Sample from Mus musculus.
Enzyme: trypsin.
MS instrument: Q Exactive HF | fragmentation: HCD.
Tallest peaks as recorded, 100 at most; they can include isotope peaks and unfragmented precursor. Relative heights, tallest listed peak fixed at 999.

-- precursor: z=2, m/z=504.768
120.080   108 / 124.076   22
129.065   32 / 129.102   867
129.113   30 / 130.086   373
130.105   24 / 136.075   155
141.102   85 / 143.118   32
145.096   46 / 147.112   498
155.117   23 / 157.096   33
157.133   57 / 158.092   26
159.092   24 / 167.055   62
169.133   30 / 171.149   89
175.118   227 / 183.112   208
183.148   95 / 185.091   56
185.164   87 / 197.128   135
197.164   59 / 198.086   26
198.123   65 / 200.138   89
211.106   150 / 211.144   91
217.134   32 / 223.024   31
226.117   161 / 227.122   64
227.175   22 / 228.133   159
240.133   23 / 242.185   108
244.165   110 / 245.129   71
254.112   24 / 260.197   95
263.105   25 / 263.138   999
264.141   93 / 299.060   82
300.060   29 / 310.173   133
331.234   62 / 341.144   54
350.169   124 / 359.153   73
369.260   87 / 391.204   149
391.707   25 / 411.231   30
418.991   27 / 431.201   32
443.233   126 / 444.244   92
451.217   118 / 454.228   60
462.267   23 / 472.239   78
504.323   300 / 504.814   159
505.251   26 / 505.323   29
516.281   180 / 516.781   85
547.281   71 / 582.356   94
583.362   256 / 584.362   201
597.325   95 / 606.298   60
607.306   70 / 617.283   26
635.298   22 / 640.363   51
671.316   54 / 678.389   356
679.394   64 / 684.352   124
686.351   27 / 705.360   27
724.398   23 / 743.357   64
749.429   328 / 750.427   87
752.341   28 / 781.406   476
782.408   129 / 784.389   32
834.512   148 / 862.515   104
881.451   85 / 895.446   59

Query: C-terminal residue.
Lysine (K)

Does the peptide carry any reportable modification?
No, none to report.

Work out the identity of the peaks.
147.112 y1 +K | 310.173 y2 +Y | 597.325 y5 +SSL | 684.352 y6 +S | 781.406 y7 +P | 391.204 y7 2+ | 895.446 y8 +N | 228.133 b2 +IN | 129.102 y1-H2O | 130.086 y1-NH3 | 211.106 b2-NH3 | 200.138 a2 | 359.153 internal PSSS | 451.217 internal SSLY | 472.239 internal PSSSL | 635.298 internal PSSSLY | 136.075 imm Y | 130.105 y1-H2O M+1 | 391.707 y7 2+ M+1 | 782.408 y7 M+1

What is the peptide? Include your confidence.
INPSSSLYK
Match probability: 99%
Close rivals: n/a
Probable co-eluting peptide: VLRPPDAIK/2 at m/z 504.81, with 260.197 y2 | 331.234 y3 | 369.260 b3 | 640.363 y6 | 678.389 b6 | 749.429 b7 | 862.515 b8